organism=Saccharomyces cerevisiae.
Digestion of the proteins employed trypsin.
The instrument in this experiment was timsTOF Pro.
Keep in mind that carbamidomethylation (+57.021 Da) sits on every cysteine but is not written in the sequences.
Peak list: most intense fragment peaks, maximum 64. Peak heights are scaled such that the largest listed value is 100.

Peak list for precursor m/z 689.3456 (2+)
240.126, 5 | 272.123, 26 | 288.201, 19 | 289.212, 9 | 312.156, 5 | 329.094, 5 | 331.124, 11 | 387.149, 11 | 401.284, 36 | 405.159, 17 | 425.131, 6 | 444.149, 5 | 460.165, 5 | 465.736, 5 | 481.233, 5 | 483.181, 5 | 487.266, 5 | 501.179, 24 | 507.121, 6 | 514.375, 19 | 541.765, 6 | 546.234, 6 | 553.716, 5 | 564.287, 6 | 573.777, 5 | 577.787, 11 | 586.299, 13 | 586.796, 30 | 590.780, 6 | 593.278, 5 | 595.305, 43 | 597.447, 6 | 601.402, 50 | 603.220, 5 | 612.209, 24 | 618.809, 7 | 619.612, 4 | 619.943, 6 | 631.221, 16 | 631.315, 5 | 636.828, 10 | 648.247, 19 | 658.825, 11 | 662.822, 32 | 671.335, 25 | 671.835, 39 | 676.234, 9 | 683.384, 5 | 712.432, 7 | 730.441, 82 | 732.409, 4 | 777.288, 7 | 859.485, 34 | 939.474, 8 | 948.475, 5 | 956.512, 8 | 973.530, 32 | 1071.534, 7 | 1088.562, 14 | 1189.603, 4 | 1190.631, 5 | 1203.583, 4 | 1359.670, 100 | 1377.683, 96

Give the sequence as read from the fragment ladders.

The neutral mass calculated from the precursor m/z 689.3456 and charge 2+ is 1376.677 Da.

y fragments, read from the C-terminus, starting with one water and one proton (19.018):
y2 288.201: +269.183 = perhaps L/I + R (order unknown)
y3 401.284: +113.083 = L/I
y4 514.375: +113.091 = L/I
y5 601.402: +87.027 = S
y6 730.441: +129.039 = E
y7 859.485: +129.044 = E
y8 973.530: +114.045 = N
y9 1088.562: +115.032 = D
y10 1189.603: +101.041 = T
Last y ion to whole peptide (MH+): 188.08 = perhaps G + M, or S + T (order unknown)

Take a proton (1.007) as the start and read the b series from the N-terminus:
b? 405.159: +404.152 = an unresolved gap
b? 648.247: +243.088 = perhaps D + Q, or E + N, or G + W (order unknown)
b? 777.288: +129.041 = E
b? 1203.583: +426.295 = an unresolved gap
Delta (MH+ - H2O - last b): 156.09 = R

Between the cleavages of b 1203.583 and y 288.201, by the precursor mass: 113.09 = L/I

Putting the steps together: {188.08}TDNEESLLLR. This is not a full sequence. Read L as L or I.

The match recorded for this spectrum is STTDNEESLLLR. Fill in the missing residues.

Gap 188.08 -> ST (188.080)
Total: 1376.678 Da calculated, 1376.677 Da from the precursor.

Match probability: 99%
Peak assignments: 1377.68 (precursor), 730.44 (y6), 601.40 (y5), 595.31 (y10++), 401.28 (y3), 859.49 (y7), 973.53 (y8), 586.80 (y10-NH3++), 272.12 (b3-H2O), 288.20 (y2), 514.38 (y4), 648.25 (b6), 405.16 (b4), 631.22 (b6-NH3), 1088.56 (y9), 586.30 (y10-H2O++), 331.12 (int. TDN), 387.15 (b4-H2O), 636.83 (y11-H2O++), 956.51 (y8-NH3), 1071.53 (y9-NH3), 712.43 (y6-H2O), 777.29 (b7), 460.17 (int. TDNE), 487.27 (y8++), 1203.58 (b11), 1189.60 (y10)